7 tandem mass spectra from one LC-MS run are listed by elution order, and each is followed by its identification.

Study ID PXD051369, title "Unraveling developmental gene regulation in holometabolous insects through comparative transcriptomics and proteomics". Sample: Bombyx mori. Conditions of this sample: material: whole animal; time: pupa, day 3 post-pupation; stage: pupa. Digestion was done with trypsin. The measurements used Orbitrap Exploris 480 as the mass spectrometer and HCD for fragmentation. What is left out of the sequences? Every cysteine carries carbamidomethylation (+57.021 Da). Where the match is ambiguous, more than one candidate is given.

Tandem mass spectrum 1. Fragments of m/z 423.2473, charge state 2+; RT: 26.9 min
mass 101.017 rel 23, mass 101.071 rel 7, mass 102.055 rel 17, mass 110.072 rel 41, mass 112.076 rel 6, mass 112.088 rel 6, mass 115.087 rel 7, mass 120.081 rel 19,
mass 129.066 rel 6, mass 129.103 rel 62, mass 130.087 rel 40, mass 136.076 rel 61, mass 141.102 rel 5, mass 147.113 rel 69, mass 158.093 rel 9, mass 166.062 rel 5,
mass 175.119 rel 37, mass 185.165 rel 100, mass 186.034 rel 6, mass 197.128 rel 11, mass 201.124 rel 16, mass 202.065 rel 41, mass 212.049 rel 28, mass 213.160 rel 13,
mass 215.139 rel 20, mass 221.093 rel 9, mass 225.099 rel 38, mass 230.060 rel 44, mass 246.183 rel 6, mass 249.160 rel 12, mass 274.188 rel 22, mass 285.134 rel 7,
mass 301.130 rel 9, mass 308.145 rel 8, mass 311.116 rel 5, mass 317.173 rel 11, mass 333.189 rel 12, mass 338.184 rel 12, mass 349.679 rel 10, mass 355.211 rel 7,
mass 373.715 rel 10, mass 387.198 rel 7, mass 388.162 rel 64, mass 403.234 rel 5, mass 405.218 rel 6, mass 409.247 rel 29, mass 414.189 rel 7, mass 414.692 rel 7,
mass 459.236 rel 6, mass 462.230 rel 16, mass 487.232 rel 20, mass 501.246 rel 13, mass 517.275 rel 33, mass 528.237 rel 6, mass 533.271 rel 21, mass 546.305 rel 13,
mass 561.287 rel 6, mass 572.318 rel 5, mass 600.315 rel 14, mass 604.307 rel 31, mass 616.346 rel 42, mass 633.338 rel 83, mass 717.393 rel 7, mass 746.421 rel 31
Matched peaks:
  147.113 y1
  246.183 y2
  409.247 y3
  546.305 y4
  633.338 y5
  317.173 y5^2
  746.421 y6
  373.715 y6^2
  213.160 b2
  600.315 b5
  129.103 y1-H2O
  130.087 y1-NH3
  185.165 a2
  572.318 a5
  338.184 int(ISH)
  388.162 int(SHY)
  487.232 int(SHYV)
  501.246 int(ISHY)
  110.072 imm H
  136.076 imm Y
Matches:
1) VISHYVK, very high
Elemental formula: C40H64N10O10
Theoretical neutral mass: 844.4807 Da
Intensity explained: 52%
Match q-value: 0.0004
Species: Bombyx mori

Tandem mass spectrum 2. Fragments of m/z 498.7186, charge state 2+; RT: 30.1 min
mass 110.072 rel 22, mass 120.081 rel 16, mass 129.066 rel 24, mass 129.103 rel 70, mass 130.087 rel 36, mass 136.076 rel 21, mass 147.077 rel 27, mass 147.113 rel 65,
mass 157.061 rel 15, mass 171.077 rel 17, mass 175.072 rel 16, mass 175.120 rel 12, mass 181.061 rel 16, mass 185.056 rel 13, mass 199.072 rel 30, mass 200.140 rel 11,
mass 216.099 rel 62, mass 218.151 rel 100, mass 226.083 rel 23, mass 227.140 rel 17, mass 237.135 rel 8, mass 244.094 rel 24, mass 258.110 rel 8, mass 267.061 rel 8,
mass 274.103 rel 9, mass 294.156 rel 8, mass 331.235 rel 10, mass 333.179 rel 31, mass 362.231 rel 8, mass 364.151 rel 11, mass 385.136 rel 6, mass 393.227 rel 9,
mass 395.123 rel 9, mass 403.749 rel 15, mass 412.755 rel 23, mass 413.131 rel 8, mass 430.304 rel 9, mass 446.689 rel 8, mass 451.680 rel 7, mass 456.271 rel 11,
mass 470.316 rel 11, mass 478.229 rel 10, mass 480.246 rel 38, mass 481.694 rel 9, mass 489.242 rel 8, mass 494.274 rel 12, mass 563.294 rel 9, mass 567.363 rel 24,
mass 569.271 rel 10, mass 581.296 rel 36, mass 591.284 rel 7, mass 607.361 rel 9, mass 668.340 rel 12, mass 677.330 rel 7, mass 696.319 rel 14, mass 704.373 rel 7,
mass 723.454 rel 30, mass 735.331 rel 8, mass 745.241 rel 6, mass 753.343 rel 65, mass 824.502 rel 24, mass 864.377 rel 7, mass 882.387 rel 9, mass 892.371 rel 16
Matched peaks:
  147.113 y1
  218.151 y2
  333.179 y3
  480.246 y4
  581.296 y5
  696.319 y6
  753.343 y7
  882.387 y8
  244.094 b2
  129.103 y1-H2O
  130.087 y1-NH3
  200.140 y2-H2O
  735.331 y7-H2O
  864.377 y8-H2O
  226.083 b2-H2O
  216.099 a2
  274.103 int(GDT)
  364.151 int(DTF)
  120.081 imm F
Matches:
1) NEGDTFDAK, very high
Elemental formula: C41H61N11O18
Theoretical neutral mass: 995.4196 Da
Intensity explained: 51%
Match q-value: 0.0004
Species: Bombyx mori

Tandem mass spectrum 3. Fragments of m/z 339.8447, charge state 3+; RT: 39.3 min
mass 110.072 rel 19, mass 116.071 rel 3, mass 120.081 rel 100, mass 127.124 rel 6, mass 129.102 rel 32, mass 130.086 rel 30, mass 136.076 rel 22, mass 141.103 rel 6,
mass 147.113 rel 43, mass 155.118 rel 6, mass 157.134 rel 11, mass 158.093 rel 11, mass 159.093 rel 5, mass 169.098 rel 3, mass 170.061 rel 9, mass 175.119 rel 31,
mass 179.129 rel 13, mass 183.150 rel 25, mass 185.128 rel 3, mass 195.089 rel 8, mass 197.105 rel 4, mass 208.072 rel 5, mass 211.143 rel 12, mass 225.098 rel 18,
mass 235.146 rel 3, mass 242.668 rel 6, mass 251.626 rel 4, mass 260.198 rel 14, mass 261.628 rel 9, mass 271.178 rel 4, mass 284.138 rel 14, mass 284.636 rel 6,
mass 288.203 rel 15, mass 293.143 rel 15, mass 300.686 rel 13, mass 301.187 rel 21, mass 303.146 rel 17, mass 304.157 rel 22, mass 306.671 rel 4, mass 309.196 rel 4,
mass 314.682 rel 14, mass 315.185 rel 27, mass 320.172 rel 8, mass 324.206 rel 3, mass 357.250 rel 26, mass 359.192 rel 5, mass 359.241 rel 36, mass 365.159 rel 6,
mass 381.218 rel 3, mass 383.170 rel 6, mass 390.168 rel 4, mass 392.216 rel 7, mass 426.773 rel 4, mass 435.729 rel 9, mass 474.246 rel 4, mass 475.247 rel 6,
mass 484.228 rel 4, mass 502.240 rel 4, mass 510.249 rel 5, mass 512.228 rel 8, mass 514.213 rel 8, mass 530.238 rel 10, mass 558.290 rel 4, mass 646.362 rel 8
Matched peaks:
  147.113 y1
  260.198 y2
  357.250 y3
  179.129 y3^2
  646.362 y6
  392.216 y7^2
  435.729 y8^2
  530.238 b5
  129.102 y1-H2O
  130.086 y1-NH3
  314.682 y6-H2O^2
  512.228 b5-H2O
  502.240 a5
  383.170 int(SHGT)
  110.072 imm H
  120.081 imm F
Matches:
1) FSHGTMPLK, very high
Elemental formula: C46H72N12O12S
Theoretical neutral mass: 1016.5113 Da
Intensity explained: 42%
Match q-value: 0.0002
Species: Bombyx mori

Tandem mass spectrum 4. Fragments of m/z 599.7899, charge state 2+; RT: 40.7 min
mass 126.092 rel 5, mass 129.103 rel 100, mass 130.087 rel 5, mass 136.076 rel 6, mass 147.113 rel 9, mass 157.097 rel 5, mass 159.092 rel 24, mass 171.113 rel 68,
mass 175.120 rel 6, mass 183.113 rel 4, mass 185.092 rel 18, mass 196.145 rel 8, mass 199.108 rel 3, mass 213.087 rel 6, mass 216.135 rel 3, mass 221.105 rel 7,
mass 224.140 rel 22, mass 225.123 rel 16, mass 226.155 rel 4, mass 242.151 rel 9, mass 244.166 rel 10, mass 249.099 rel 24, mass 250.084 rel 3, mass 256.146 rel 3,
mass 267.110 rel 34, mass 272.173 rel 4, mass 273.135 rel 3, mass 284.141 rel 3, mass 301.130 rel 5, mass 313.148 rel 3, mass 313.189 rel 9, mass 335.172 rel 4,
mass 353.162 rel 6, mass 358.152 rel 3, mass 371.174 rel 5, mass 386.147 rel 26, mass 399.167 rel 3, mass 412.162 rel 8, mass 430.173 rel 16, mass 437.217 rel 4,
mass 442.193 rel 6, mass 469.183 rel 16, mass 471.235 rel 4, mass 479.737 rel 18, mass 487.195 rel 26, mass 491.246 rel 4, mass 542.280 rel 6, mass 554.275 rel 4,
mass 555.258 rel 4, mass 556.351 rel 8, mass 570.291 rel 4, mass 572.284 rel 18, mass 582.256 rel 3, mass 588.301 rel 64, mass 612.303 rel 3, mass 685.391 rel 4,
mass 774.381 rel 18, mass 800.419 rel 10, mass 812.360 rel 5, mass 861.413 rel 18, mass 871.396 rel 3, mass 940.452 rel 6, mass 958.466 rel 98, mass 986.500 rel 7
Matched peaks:
  147.113 y1
  244.166 y2
  556.351 y5
  685.391 y6
  800.419 y7
  986.500 y8
  542.280 y9^2
  213.087 b2
  399.167 b3
  129.103 y1-H2O
  130.087 y1-NH3
  226.155 y2-H2O
  185.092 a2
  371.174 a3
  159.092 imm W
Matches:
1) DPWDEPSKPK, high
Elemental formula: C54H79N13O18
Theoretical neutral mass: 1197.5666 Da
Intensity explained: 26%
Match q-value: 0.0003
Species: Bombyx mori

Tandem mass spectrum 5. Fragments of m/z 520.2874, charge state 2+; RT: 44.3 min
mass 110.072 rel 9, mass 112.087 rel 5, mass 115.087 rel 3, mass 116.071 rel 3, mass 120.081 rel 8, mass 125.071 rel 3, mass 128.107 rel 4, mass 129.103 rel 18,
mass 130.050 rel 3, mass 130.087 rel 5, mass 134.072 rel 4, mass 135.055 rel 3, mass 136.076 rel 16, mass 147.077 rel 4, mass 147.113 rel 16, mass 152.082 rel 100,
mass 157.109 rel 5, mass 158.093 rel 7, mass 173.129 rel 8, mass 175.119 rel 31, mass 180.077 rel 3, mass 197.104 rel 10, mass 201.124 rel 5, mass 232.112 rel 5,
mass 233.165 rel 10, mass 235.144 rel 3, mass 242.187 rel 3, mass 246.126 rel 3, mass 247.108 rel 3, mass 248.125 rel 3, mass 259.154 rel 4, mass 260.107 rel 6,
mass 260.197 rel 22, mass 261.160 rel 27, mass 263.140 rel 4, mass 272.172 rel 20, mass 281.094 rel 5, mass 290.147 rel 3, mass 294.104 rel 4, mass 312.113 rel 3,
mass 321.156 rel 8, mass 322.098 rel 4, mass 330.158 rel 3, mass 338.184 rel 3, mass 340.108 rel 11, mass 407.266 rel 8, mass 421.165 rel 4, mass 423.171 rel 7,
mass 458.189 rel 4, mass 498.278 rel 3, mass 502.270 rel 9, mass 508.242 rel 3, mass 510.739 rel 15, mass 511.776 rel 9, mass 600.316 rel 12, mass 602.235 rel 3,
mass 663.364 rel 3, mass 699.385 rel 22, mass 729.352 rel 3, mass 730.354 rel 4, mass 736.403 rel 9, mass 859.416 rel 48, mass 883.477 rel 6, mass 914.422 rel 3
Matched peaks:
  175.119 y1
  736.403 y6
  883.477 y7
  663.364 b5
  157.109 y1-H2O
  158.093 y1-NH3
  511.776 precursor-NH3^2
  112.087 imm R-NH3
  120.081 imm F
  136.076 imm Y
Matches:
1) RFPVYTTR, high
Elemental formula: C48H74N14O12
Theoretical neutral mass: 1038.5611 Da
Intensity explained: 16%
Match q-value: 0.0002

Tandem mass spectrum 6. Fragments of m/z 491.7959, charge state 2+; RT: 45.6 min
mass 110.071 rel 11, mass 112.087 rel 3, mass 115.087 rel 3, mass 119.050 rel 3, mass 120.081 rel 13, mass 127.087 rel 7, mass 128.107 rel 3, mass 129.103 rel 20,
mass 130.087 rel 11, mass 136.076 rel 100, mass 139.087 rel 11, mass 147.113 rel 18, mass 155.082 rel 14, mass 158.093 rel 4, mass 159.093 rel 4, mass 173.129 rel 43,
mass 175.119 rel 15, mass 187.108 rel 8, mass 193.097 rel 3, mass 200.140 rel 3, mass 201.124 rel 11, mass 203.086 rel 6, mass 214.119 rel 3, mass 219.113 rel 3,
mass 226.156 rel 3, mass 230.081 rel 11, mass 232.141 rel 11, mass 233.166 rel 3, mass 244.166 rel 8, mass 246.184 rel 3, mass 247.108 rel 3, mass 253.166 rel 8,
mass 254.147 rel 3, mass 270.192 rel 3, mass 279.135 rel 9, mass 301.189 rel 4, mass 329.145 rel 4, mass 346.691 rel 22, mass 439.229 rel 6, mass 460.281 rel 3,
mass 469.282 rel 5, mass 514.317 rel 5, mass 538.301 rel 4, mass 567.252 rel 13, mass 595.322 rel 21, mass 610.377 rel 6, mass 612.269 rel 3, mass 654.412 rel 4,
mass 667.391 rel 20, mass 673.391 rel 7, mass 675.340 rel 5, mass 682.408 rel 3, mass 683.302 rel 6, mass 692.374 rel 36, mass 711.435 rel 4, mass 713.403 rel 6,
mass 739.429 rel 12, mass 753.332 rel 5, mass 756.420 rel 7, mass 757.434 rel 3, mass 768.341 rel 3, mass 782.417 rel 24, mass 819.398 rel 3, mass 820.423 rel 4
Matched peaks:
  147.113 y1
  244.166 y2
  301.189 y3
  469.282 y5
  713.403 y7
  270.192 b2
  514.317 b4
  682.408 b6
  739.429 b7
  129.103 y1-H2O
  130.087 y1-NH3
  226.156 y2-H2O
  253.166 b2-NH3
  654.412 a6
  711.435 a7
  112.087 imm R-NH3
  120.081 imm F
Matches:
1) LRPFPAGPK, very high
Elemental formula: C47H75N13O10
Theoretical neutral mass: 981.5760 Da
Intensity explained: 21%
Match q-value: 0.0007

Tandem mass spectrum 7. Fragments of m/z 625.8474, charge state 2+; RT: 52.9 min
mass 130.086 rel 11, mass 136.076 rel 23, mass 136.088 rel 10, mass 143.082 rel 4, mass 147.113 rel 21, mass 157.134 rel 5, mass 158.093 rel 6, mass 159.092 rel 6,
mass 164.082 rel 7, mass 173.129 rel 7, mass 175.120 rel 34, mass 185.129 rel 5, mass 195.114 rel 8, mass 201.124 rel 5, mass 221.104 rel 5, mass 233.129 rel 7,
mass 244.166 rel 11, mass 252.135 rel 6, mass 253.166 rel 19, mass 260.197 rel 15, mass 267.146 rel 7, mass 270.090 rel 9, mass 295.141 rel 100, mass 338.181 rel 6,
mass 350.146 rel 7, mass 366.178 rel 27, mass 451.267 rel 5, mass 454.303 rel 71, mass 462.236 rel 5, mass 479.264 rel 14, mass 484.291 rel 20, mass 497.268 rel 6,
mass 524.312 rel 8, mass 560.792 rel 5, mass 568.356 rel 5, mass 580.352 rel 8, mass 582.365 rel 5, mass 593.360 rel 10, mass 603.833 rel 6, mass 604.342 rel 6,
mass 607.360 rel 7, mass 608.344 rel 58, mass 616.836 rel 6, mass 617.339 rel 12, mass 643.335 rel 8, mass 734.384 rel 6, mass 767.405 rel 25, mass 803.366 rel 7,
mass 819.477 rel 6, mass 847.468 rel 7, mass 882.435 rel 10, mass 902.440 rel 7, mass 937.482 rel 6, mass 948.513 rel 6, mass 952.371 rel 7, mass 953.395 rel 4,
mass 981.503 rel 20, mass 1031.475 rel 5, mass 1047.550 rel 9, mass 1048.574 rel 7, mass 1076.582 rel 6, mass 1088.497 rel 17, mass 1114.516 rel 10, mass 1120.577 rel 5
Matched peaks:
  175.120 y1
  604.342 y5
  767.405 y6
  882.435 y7
  981.503 y8
  484.291 b4
  734.384 b6
  847.468 b7
  948.513 b8
  1076.582 b9
  158.093 y1-NH3
  1120.577 y9-NH3
  560.792 y9-NH3^2
  253.166 b2-NH3
  819.477 a7
  1048.574 a9
  616.836 precursor-H2O^2
  617.339 precursor-NH3^2
  136.076 imm Y
Matches:
1) IRVDYSITQR, very high
Elemental formula: C54H91N17O17
Theoretical neutral mass: 1249.6779 Da
Intensity explained: 28%
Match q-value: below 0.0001